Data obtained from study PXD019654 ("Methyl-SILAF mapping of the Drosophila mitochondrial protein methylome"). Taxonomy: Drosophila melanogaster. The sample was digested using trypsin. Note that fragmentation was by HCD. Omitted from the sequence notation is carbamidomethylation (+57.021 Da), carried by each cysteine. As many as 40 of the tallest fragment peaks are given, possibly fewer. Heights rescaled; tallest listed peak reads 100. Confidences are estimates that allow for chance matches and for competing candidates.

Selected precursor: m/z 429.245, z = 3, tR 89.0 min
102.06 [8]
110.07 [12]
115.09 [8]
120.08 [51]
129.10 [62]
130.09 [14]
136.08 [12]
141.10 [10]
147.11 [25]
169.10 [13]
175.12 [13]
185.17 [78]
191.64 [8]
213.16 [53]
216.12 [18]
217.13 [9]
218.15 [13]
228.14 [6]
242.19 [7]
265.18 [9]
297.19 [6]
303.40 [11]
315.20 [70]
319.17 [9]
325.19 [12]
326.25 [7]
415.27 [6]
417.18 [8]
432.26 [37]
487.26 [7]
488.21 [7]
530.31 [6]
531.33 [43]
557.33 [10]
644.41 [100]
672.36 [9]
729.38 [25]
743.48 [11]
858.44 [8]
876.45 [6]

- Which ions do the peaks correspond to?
  147.11 → y1+
218.15 → y2+
315.20 → y3+
557.33 → y5+
672.36 → y6+
876.45 → y8+
487.26 → y9++
242.19 → b2+
858.44 → b8+
129.10 → y1-H2O+
130.09 → y1-NH3+
297.19 → y3-H2O+
417.18 → int(PFGD)
102.06 → immonium E
120.08 → immonium F

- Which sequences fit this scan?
  LKAPFGDELPAK (confident)
Apparently also in the isolation window: IVIVLSGR, charge 2, m/z 428.79; its peaks: y1+ 175.12, b2+ 213.16, y3+ 319.17, b3+ 326.25, y4+ 432.26, y5+ 531.33, y6+ 644.41, y7+ 743.48